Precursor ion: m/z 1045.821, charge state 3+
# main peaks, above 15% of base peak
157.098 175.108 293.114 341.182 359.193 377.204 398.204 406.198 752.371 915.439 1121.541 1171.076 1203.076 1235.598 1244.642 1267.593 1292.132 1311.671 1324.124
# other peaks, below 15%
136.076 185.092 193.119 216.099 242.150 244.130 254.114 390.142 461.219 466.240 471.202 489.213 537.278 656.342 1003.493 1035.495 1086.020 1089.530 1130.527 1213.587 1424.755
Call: not identified

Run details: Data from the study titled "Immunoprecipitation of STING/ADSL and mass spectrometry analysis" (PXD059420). The biological material was derived from Homo sapiens. The study looks for proteins that interact with STING under hypoxia in a breast cancer cell line, using anti-Flag immunoprecipitation of Flag-STING followed by gel separation and LC-MS/MS. It also maps phosphorylation of purified ADSL by IKKβ in an in vitro kinase assay. Conditions of this sample: strain: BT-549; material: cells; genotype: Flag-STING expression; treatment: anti-Flag immunoprecipitation. The digest was prepared with trypsin. The fragmentation method was HCD, and the measurements were made on LTQ Orbitrap Elite.